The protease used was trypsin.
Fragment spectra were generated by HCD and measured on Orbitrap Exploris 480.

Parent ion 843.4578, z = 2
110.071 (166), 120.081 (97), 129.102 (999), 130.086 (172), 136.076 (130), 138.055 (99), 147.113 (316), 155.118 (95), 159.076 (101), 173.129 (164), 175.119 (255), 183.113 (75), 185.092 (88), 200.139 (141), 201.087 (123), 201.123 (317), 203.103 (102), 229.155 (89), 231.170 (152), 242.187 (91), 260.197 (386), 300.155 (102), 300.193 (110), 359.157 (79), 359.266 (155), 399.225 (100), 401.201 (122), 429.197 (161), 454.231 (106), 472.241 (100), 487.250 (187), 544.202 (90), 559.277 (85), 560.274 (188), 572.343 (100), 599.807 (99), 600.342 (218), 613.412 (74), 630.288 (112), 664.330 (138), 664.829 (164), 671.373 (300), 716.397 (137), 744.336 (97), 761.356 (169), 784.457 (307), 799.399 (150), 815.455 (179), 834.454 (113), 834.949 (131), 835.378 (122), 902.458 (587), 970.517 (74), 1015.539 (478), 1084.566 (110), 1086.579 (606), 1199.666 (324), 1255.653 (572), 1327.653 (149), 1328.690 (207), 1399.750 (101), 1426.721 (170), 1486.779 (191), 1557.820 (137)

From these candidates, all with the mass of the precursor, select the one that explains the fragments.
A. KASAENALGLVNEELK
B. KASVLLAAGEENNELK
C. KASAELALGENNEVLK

KASAELALGENNEVLK (C).

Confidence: almost certain
Assignments: 129.102 y1-18; 130.086 y1-17; 147.113 y1; 159.076 internal AS; 183.113 b2-17; 200.139 b2; 201.087 internal AE; 242.187 y2-18; 260.197 y2; 300.155 internal LGE; 359.157 internal ASAE; 359.266 y3; 401.201 internal SAEL; 487.250 b5; 572.343 a6; 599.807 b12^2; 600.342 b6; 664.330 b13^2; 664.829 b13^2 M+1; 671.373 b7; 716.397 y6; 784.457 b8; 834.454 p-18^2; 834.949 p-17^2; 902.458 y8; 970.517 b10; 1015.539 y9; 1084.566 b11; 1086.579 y10; 1199.666 y11; 1327.653 b13; 1328.690 y12; 1399.750 y13; 1426.721 b14; 1486.779 y14; 1557.820 y15